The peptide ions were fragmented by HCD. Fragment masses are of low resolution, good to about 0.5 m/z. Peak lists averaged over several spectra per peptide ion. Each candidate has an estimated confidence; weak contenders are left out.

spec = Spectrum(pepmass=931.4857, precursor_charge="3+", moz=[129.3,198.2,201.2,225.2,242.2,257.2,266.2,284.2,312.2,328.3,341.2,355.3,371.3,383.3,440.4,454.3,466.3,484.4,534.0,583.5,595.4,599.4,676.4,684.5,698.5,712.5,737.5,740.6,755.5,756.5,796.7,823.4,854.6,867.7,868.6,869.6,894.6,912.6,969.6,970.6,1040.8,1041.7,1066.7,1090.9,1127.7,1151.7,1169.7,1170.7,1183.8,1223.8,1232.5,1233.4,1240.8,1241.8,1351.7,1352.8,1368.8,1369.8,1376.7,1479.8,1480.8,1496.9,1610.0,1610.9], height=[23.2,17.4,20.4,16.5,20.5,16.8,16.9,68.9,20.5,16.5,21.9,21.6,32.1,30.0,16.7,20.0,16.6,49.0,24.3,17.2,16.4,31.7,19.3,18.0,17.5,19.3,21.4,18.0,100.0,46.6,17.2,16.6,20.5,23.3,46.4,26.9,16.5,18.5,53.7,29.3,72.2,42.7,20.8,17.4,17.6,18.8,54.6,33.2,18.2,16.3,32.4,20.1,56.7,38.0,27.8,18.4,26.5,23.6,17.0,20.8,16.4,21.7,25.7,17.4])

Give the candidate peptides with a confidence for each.
GSAGGPGEVSLTAVLQQAEATLGVDLSHK, probability 99%

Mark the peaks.
m/z 129.3: y1-H2O
m/z 198.2: b3-H2O
m/z 266.2: y2-H2O
m/z 284.2: y2
m/z 312.2: b5-H2O
m/z 371.3: y3
m/z 466.3: b7-H2O or y4-H2O
m/z 484.4: y4
m/z 583.5: b14-H2O^2
m/z 595.4: b8-H2O
m/z 599.4: y5
m/z 698.5: y6
m/z 712.5: b9
m/z 737.5: y7-H2O
m/z 755.5: y7
m/z 756.5: y7 iso1
m/z 796.7: y15-H2O^2
m/z 868.6: y8
m/z 869.6: y8 iso1
m/z 894.6: b11-H2O
m/z 912.6: b11 or b20^2
m/z 969.6: y9
m/z 970.6: y9 iso1
m/z 1040.8: y10
m/z 1041.7: y10 iso1
m/z 1066.7: b13-H2O
m/z 1090.9: y21^2
m/z 1151.7: y11-H2O
m/z 1169.7: y11
m/z 1170.7: y11 iso1
m/z 1183.8: b14 or y23^2
m/z 1232.5: y24^2
m/z 1240.8: y12
m/z 1241.8: y12 iso1
m/z 1351.7: y13-NH3
m/z 1352.8: y13-NH3 iso1
m/z 1368.8: y13
m/z 1369.8: y13 iso1
m/z 1479.8: y14-NH3
m/z 1480.8: y14-NH3 iso1
m/z 1496.9: y14
m/z 1610.0: y15
m/z 1610.9: y15 iso1

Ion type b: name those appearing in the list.
b9.